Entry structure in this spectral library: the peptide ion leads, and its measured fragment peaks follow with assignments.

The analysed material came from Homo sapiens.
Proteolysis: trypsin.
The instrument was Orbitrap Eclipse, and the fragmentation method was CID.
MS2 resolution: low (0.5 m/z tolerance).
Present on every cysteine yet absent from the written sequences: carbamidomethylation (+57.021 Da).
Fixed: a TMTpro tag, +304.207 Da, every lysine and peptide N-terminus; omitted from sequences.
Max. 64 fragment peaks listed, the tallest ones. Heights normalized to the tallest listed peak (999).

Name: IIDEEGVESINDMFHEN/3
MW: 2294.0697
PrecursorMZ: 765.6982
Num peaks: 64
399.19 195 y3
451.31 179
481.13 108
530.74 463
531.37 182 b2
546.26 221 y4
550.40 156
595.43 344 b8++
614.12 73
618.54 169 y10++ or a3
629.92 304 b9-H2O++
638.95 255 b9++
646.61 82
667.39 96
671.46 85
672.33 72
677.36 165 y5
678.35 96 y5 13C
680.68 125
683.50 97
686.54 999 b10-H2O++
687.70 199
690.36 74
695.51 145 b10++
696.54 100
700.51 113
715.87 99
721.56 82
728.40 89
730.43 83
733.74 87
744.56 91
747.61 103
748.43 413
749.43 179
752.51 70
753.73 105
792.35 150 y6
799.76 105
810.02 347 b12++
837.69 260
870.49 98
875.68 267 b13++
888.27 107
889.30 99
904.49 131 b5
906.34 476 y7
907.34 215 y7 13C
949.16 300 b14++
950.04 96
961.57 317 b6
962.53 111 b6 13C
1017.66 370 b15++
1018.70 94
1019.55 86
1060.62 260 b7
1061.53 88 b7 13C
1082.22 531 b16++
1083.04 177
1106.45 251 y9
1107.43 135 y9 13C
1189.66 101 b8
1235.49 98 y10
1258.57 89
P(correct): 99%

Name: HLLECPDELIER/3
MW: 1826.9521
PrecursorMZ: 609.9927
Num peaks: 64
278.19 145 b2++
320.64 77
334.77 192 b3++
385.30 65
399.37 414 b4++
407.83 83
417.26 81 y3
433.80 125
436.34 382 y7++
442.27 293 b1
443.24 90 b1 13C
451.33 388
465.33 248
479.15 743 b5++
479.77 202
507.32 85 y8-H2O++
509.56 69
510.62 597
516.36 432 y8++
519.66 177
527.27 71 a2
530.33 80 y4
535.81 100
542.26 235
545.40 73
554.25 63
555.35 315 b2
560.19 224
560.87 85
565.53 59
566.22 98
571.97 56 y9-H2O++
577.41 56
579.38 220
580.54 117
581.33 67
585.44 123 b7++
587.63 71
592.35 116
593.42 66
597.83 86
601.06 200
641.33 230
649.70 97 b8++
659.39 124 y5
668.46 233 b3
678.43 136
680.70 110
706.49 115 b9++
768.40 79
769.34 79
774.44 101 y6
795.50 64
797.50 218 b4
798.60 74 b4 13C
848.66 85
857.53 56
871.45 999 y7
872.44 272 y7 13C
957.49 124 b5
1031.45 261 y8
1032.47 96 y8 13C
1160.52 169 y9
1161.56 60 y9 13C
P(correct): 99%

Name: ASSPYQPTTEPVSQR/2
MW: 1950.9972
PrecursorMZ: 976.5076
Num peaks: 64
376.26 153 b1
463.24 141 b2
522.27 86 a3
532.25 88 b3-H2O
533.31 63
534.28 66
535.27 110
550.27 316 b3
569.29 73 y5-NH3
586.29 558 y5
587.24 89 y5 13C
669.28 65
699.40 110
703.31 70
715.26 80 y6
747.41 403
774.32 63
782.40 73 a5
810.34 247 b5
816.39 113 y7
817.30 76 y7 13C
818.36 188
827.39 89
857.41 107
875.44 361
889.40 126
910.44 78 a6
912.40 79
922.63 73
932.43 116
937.41 63
938.44 919 b6
939.43 170 b6 13C
940.43 64
944.22 123
945.18 91
946.37 78
948.43 226
954.60 151
958.44 699
959.42 344
1014.42 999 y9
1015.42 289 y9 13C
1038.59 108
1125.41 87 y10-NH3
1142.47 148 y10
1348.49 88 b10-H2O
1366.58 388 b10
1367.61 121 b10 13C
1402.56 643 y12
1403.57 307 y12 13C
1489.63 191 y13
1490.58 78 y13 13C
1576.64 373 y14
1577.64 152 y14 13C
1722.67 67
1790.67 122
1791.73 205
1792.68 130
1793.63 108
1794.67 221
1795.73 213
1796.69 307
1797.75 245
P(correct): 99%